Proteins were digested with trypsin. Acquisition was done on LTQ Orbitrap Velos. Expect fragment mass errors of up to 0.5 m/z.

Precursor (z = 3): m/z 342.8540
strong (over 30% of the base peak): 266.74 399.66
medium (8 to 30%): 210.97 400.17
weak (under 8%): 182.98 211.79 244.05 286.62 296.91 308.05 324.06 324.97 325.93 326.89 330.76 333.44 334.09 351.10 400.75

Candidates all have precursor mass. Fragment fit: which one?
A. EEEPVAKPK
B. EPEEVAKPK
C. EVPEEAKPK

Choose C, EVPEEAKPK.

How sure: 0.99
Peaks accounted for: 351.10 (y6^2+), 399.66 (y7^2+ +P), 266.74 (y7^3+), 210.97 (b2-H2O)